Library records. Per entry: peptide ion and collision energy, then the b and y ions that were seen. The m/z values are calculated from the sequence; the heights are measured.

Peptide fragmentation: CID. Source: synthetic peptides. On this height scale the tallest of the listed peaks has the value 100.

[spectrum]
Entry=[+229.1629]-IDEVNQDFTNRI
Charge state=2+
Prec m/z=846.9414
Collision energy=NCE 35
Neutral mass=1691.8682
       idx         mz          I assignment
         1    343.254         19         b1
         2    402.246          2         y3
         3    458.281        100         b2
         4    503.294          5         y4
         5    504.249          2       y8++
         6    587.324         51         b3
         7    618.304          7      y10++
         8    675.818         14      y11++
         9    686.392         40         b4
        10    765.389         47         y6
        11    781.394         42      b11++
        12    800.435          5         b5
        13    928.494          9         b6
        14   1007.490         21         y8
        15   1106.559         33         y9
        16   1235.601         63        y10
        17   1291.637          9         b9
        18   1350.628         23        y11

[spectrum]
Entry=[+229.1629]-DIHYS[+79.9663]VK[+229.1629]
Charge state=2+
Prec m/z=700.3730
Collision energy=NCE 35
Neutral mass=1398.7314
       idx         mz          I assignment
         1    345.197         34         b1
         2    376.276         55         y1
         3    379.705          6       b4++
         4    403.207          2       y4++
         5    458.281         24         b2
         6    463.205          9       b5++
         7    475.344         42         y2
         8    512.739         40       b6++
         9    528.278         25       y6++
        10    595.340         29         b3
        11    642.343        100         y3
        12    758.403         18         b4
        13    805.406          4         y4
        14    925.402          5         b5
        15    942.465          9         y5
        16   1024.470          9         b6
        17   1055.549         11         y6

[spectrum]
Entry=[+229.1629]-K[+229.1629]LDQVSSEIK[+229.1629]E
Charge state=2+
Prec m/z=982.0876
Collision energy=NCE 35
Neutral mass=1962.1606
       idx         mz          I assignment
         1    505.318         11         y2
         2    587.428         20         b1
         3    618.402         17         y3
         4    673.390          6       b8++
         5    700.512          6         b2
         6    729.932          3       b9++
         7    747.445          5         y4
         8    815.539        100         b3
         9    834.477         10         y5
        10    908.561         83      b10++
        11    921.509         22         y6
        12    943.598         14         b4
        13   1020.577          8         y7
        14   1042.666         11         b5
        15   1129.698          5         b6
        16   1148.636         50         y8
        17   1216.730          3         b7
        18   1263.663         10         y9
        19   1345.773         20         b8
        20   1376.747         13        y10
        21   1458.857         12         b9

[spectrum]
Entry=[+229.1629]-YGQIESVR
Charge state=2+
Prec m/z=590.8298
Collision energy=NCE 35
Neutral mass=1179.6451
       idx         mz          I assignment
         1    175.119         16         y1
         2    274.187          3         y2
         3    361.219         72         y3
         4    366.206          2       y6++
         5    393.234         22         b1
         6    394.717          7       y7++
         7    450.255         11         b2
         8    490.262         24         y4
         9    578.314         41         b3
        10    603.346          8         y5
        11    691.398         36         b4
        12    731.405          6         y6
        13    788.426         41         y7
        14    820.440        100         b5
        15    907.472         37         b6
        16   1006.541         31         b7

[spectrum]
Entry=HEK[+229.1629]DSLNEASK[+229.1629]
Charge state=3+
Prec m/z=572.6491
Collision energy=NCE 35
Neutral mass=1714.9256
       idx         mz          I assignment
         1    376.276        100         y1
         2    463.308         67         y2
         3    470.258         33       b6++
         4    527.280         67       b7++
         5    534.345         67         y3
         6    591.801         67       b8++
         7    627.320         67       b9++
         8    725.419        100       y9++

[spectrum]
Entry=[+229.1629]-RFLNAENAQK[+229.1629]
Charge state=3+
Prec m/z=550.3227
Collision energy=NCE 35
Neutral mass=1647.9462
       idx         mz          I assignment
         1    188.642          2       y1++
         2    193.639          4       b1++
         3    252.671          5       y2++
         4    267.173          3       b2++
         5    288.189          3       y3++
         6    323.716          4       b3++
         7    345.211          9       y4++
         8    376.276         86         y1
         9    380.737         28       b4++
        10    386.271         11         b1
        11    416.256         24       b5++
        12    445.251          4       y6++
        13    480.777        100       b6++
        14    502.272         20       y7++
        15    504.334         82         y2
        16    533.340         29         b2
        17    537.798         67       b7++
        18    558.814          4       y8++
        19    573.317         54       b8++
        20    575.371         55         y3
        21    632.348          1       y9++
        22    637.346         23       b9++
        23    646.424         26         b3
        24    689.414         61         y4
        25    760.467         11         b4
        26    818.457          9         y5
        27    831.504          9         b5
        28    889.494          5         y6
        29    960.546         14         b6
        30   1003.537          1         y7
        31   1074.589          5         b7
        32   1116.621          2         y8
        33   1145.626          4         b8
        34   1273.685          1         b9

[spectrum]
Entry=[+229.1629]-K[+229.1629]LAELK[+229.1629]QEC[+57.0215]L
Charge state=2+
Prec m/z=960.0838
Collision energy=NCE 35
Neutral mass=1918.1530
       idx         mz          I assignment
         1    587.428         35         b1
         2    685.971         37       b6++
         3    700.512         23         b2
         4    750.000         50       b7++
         5    771.549         20         b3
         6    814.521        100       b8++
         7    894.536         47       b9++
         8    900.592         44         b4
         9    906.492         22         y5
        10   1013.676         17         b5
        11   1019.576         32         y6
        12   1148.618         14         y7
        13   1219.655         21         y8
        14   1332.740         32         y9
        15   1370.934          6         b6
        16   1628.035          1         b8

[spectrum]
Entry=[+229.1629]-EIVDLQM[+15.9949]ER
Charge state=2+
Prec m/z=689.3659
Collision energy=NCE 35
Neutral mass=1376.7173
       idx         mz          I assignment
         1    359.213        100         b1
         2    472.297         80         b2
         3    571.365         80         b3
         4    799.476         20         b5
         5    906.435         20         y7
         6    927.535         40         b6
         7   1019.519         20         y8